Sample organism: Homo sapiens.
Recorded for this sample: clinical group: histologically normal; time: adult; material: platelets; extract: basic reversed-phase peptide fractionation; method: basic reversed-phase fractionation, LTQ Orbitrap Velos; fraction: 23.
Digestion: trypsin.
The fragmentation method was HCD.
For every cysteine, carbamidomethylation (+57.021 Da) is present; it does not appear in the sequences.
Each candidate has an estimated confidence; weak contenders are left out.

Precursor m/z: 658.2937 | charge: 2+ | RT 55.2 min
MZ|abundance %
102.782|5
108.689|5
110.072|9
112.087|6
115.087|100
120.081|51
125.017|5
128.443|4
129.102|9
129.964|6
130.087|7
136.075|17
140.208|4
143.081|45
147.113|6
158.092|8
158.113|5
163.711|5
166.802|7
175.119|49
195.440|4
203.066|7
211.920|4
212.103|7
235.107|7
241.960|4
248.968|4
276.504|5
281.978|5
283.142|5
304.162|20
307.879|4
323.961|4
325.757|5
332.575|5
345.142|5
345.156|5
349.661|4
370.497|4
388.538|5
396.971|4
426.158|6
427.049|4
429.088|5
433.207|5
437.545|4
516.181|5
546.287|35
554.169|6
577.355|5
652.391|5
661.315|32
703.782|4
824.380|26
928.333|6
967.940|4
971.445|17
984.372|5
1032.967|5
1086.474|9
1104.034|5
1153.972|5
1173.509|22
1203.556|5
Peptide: (+43.01)-VSDFYDIEER
Assignment confidence: 99%
Error: +0.0 ppm; Explained intensity: 67%; Bonds covered: 9 of 9; From protein: Myosin light chain kinase, smooth muscle (MYLK, Q15746); Precursor neutral mass: 1314.573 Da
Peak identities:
  175.12 y1
  304.16 y2
  433.21 y3
  546.29 y4
  661.32 y5
  824.38 y6
  971.45 y7
  1086.47 y8
  1173.51 y9
  143.08 b1
  345.14 b3
  158.09 y1-NH3
  212.10 b2-H2O
  115.09 a1
  203.07 SD internal
  112.09 imm. R-NH3
  120.08 imm. F
  136.08 imm. Y